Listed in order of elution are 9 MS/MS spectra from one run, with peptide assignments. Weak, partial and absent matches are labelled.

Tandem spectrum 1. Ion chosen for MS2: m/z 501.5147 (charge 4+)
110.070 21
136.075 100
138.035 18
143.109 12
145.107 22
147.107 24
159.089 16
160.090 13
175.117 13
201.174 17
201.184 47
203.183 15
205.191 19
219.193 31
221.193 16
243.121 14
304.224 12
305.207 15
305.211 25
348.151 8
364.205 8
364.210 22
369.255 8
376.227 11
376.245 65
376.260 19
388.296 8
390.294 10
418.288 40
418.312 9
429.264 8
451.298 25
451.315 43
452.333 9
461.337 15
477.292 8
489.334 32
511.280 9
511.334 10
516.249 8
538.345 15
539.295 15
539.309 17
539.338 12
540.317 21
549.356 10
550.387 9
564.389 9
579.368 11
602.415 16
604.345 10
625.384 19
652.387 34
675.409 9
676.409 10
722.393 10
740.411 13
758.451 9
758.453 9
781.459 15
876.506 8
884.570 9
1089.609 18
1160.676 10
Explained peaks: 451.32 y1 +K[+304.2054] | 538.35 y2 +S | 625.38 y3 +S | 740.41 y4 +D | 376.25 b1 +[+304.2054]-A | 539.31 b2 +Y | 652.39 b3 +L | 722.39 y4-H2O | 136.08 imm. Y | 305.21 intact tag | 540.32 b2 M+1
ID: [+304.2054]-AYLENFGYDSSK[+304.2054] selected as M+1
Certainty: fairly confident, 95%
Modified residues: an iTRAQ 8-plex tag on the N-terminus and an iTRAQ 8-plex tag on K12
Calculated monoisotopic mass: 2001.0305 Da
Bond coverage: 7 of 11

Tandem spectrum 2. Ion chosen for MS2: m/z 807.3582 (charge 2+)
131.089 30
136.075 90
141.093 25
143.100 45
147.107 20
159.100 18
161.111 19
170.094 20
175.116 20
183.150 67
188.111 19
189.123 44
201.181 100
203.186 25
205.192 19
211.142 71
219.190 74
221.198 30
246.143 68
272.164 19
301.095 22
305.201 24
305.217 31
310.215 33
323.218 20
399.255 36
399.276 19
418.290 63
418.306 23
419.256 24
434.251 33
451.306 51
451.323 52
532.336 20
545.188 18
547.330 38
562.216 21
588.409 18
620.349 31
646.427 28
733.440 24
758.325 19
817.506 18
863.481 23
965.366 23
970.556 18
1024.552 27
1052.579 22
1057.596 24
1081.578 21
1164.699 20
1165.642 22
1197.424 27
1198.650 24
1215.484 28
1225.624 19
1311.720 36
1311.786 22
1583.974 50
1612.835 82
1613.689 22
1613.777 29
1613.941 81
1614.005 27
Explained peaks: 189.12 y2 +VA | 399.26 y4 +PI | 562.22 b5 | 965.37 b9 | 545.19 b5-NH3 | 136.08 imm. Y
ID: NMC[+57.0215]GVATC[+57.0215]ASYPIVA
Certainty: leaning, 80%

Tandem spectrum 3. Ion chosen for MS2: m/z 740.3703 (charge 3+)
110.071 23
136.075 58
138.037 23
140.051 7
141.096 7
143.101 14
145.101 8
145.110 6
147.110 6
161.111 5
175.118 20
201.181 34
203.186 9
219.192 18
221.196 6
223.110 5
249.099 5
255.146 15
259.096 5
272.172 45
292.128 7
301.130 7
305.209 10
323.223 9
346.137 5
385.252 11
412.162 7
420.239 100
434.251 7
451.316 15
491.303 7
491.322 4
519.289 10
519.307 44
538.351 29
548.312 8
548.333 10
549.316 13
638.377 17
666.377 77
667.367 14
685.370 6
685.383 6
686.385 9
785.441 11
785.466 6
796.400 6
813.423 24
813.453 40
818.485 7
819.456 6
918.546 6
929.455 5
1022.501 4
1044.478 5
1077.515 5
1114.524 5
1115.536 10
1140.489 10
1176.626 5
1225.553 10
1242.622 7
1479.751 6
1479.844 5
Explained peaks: 175.12 y1 +R | 272.17 y2 +P | 385.25 y3 +I | 548.31 y4 +Y | 685.38 y5 +H | 813.42 y6 +Q | 1114.52 y9 +ADD | 420.24 b1 +[+304.2054]-D | 519.31 b2 +V | 666.38 b3 +F | 813.45 b4 +F | 1022.50 b14 2+ | 255.15 y2-NH3 | 796.40 y6-NH3 | 1225.55 y10-NH3 | 491.32 a2 | 638.38 a3 | 292.13 internal YQ | 301.13 internal HY | 110.07 imm. H | 136.08 imm. Y | 549.32 y4 M+1 | 686.39 y5 M+1 | 1115.54 y9 M+1
ID: [+304.2054]-DVFFYQADDQHYIPR selected as M+1
Certainty: confident, 99%
Modified residues: an iTRAQ 8-plex tag on the N-terminus
Calculated monoisotopic mass: 2217.0798 Da
Bond coverage: 11 of 14

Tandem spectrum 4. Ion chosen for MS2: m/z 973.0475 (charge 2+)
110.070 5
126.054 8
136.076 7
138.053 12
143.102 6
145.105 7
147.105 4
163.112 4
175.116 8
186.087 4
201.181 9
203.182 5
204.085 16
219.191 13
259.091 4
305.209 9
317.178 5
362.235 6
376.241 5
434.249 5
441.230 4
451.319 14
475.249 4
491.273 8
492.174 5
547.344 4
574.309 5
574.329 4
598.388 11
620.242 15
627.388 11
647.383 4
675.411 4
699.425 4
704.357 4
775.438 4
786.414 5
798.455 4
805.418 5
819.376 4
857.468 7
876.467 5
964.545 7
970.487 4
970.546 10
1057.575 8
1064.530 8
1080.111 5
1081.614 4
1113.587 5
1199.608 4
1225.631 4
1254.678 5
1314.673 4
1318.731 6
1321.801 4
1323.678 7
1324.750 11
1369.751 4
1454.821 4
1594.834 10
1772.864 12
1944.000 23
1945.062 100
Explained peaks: 175.12 y1 +R | 627.39 y5 | 970.55 y8 +TLE | 1057.58 y9 +S | 1454.82 y13 | 362.24 b1 +[+304.2054]-G | 491.27 b2 +E | 775.44 b5 +GVQ | 1318.73 b10 | 964.55 precursor-NH3 2+
ID: [+304.2054]-GEGVQLSTLEPLLER
Certainty: leaning, 75%

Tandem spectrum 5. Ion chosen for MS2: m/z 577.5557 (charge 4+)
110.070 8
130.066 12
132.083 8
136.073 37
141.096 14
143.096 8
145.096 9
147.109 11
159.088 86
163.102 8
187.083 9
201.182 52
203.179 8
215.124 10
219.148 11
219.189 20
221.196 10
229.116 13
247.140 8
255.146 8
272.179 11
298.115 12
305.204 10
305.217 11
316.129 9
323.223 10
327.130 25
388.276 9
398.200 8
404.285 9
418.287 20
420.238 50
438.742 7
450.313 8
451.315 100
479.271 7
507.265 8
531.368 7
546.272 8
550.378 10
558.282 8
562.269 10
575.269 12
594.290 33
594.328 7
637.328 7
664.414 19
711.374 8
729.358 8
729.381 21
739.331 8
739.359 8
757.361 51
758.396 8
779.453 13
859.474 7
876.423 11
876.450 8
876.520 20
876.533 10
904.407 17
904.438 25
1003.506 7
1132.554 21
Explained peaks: 451.32 y1 +K[+304.2054] | 550.38 y2 +V | 779.45 y4 +NN[+0.9840] | 876.52 y5 +P | 420.24 b1 +[+304.2054]-N[+0.9840] | 507.27 b2 +S | 757.36 b4 +SY | 904.44 b5 +F | 1003.51 b6 +V | 1132.55 b7 +E | 859.47 y5-NH3 | 739.36 b4-H2O | 479.27 a2 | 327.13 internal PNN[+0.9840] | 136.07 imm. Y
ID: [+304.2054]-N[+0.9840]SSYFVEWIPNN[+0.9840]VK[+304.2054]
Certainty: tentative, 55%
Runners-up: [+304.2054]-N[+0.9840]SSYFVEWIPN[+0.9840]NVK[+304.2054] [tentative, 45%]
Localization is not certain.

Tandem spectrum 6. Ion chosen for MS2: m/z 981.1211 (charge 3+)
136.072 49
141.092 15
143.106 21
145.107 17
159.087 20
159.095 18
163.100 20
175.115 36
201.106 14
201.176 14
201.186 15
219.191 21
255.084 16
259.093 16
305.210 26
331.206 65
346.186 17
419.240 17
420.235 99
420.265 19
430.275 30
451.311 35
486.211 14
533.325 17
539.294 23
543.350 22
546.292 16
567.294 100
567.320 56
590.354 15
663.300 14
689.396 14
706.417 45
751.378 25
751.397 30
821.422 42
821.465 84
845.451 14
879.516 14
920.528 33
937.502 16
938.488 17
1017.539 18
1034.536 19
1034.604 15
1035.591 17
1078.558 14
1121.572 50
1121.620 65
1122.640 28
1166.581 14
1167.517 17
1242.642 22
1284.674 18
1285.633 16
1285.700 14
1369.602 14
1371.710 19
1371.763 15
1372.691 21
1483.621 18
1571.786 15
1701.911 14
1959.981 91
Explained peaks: 331.21 y3 +GVR | 430.28 y4 +V | 706.42 y6 +YL | 821.47 y7 +D | 920.53 y8 +V | 1284.67 y11 +YSN | 1371.71 y12 +S | 420.24 b1 +[+304.2054]-D | 751.40 b4 +FPS | 1167.52 b7 +WN[+0.9840]D | 1369.60 b9 +SD | 1483.62 b10 +N | 689.40 y6-NH3 | 1017.54 y9-NH3
ID: [+304.2054]-DFPSWN[+0.9840]DSDNSSYSNVDYLVGVR
Certainty: fairly confident, 90%
Modified residues: an iTRAQ 8-plex tag on the N-terminus and deamidation on N6
Calculated monoisotopic mass: 2940.3357 Da
Precursor mass error: +2.0 ppm
Bond coverage: 12 of 22

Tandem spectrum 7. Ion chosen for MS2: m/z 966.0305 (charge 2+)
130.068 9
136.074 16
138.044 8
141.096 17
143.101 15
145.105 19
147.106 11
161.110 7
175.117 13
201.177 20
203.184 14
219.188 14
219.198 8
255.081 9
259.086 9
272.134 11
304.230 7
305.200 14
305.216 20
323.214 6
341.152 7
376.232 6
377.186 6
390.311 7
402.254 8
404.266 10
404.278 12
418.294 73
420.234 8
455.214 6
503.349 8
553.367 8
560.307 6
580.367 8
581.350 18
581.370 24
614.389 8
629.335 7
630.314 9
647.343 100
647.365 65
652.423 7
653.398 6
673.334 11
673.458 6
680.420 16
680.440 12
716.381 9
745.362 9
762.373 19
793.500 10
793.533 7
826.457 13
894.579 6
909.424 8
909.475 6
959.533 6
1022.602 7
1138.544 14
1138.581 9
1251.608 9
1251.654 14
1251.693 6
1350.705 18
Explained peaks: 175.12 y1 +R | 402.25 y3 +LN | 560.31 y5 +AS | 647.34 y6 +S | 762.37 y7 +N[+0.9840] | 909.42 y8 +F | 455.21 y8 2+ | 1138.54 y10 +TQ | 1251.65 y11 +L | 1350.71 y12 +V | 418.29 b1 +[+304.2054]-I | 581.35 b2 +Y | 680.42 b3 +V | 793.50 b4 +L | 1022.60 b6 +TQ | 272.13 y2-NH3 | 629.34 y6-H2O | 630.31 y6-NH3 | 745.36 y7-NH3 | 553.37 a2 | 652.42 a3 | 136.07 imm. Y
ID: [+304.2054]-IYVLTQFN[+0.9840]SASLNR
Certainty: confident, 99%
Modified residues: an iTRAQ 8-plex tag on the N-terminus and deamidation on N8
Calculated monoisotopic mass: 1930.0467 Da
Precursor mass error: -0.1 ppm
Bond coverage: 10 of 13

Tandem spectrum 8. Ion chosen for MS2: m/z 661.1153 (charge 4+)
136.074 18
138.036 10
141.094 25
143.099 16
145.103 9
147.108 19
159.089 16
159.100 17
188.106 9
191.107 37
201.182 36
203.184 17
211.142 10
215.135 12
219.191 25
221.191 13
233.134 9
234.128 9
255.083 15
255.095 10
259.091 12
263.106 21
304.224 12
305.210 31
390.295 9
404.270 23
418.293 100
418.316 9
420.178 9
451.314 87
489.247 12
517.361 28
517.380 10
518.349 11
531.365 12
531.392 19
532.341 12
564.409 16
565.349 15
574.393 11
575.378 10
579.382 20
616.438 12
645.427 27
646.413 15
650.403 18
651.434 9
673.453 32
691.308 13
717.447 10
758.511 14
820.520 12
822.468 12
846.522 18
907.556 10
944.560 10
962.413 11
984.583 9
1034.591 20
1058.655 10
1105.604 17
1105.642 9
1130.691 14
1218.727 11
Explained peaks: 451.31 y1 +K[+304.2054] | 564.41 y2 +L | 418.29 b1 +[+304.2054]-L | 645.43 b3 +LN | 758.51 b4 +I | 944.56 b6 +N[+0.9840]A | 390.30 a1 | 305.21 intact tag
ID: [+304.2054]-LLNIN[+0.9840]ANFISDEGIEELK[+304.2054]
Certainty: tentative, 40%
Runners-up: [+304.2054]-LLNINAN[+0.9840]FISDEGIEELK[+304.2054] [doubtful, 10%]
Localization is not certain.

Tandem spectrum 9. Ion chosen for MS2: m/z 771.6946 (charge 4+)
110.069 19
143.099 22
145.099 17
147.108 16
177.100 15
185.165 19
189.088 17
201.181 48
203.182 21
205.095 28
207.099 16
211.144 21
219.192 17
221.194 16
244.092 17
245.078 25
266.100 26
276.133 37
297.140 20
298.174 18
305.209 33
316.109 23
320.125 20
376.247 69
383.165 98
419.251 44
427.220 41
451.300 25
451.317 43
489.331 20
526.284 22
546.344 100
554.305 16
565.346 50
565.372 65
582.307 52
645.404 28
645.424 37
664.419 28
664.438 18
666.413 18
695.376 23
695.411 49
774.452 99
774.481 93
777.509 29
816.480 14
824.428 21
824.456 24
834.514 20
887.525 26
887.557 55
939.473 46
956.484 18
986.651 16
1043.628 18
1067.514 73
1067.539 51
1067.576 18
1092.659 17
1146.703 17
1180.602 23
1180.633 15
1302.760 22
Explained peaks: 451.32 y1 +K[+304.2054] | 565.37 y2 +N | 664.44 y3 +V | 777.51 y4 +L | 1092.66 y7 +SEV | 419.25 b1 +[+304.2054]-N | 695.41 b3 +YL | 824.46 b4 +E | 939.47 b5 +D | 1067.54 b6 +Q | 1180.60 b7 +L
ID: [+304.2054]-NYLEDQLLGFALVPLSEVLVNK[+304.2054] selected as M+1
Certainty: confident, 99%
Modified residues: an iTRAQ 8-plex tag on the N-terminus and an iTRAQ 8-plex tag on K22
Calculated monoisotopic mass: 3081.7575 Da
Bond coverage: 11 of 21

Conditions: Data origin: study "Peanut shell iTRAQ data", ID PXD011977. This sample is of Arachis hypogaea origin. Recorded for this sample: run type: fraction series; material: shell; extract: high-pH reversed-phase peptide fraction; itraq channels: mixed treatment conditions. Digestion of the proteins employed trypsin. Instrument used: TripleTOF 5600.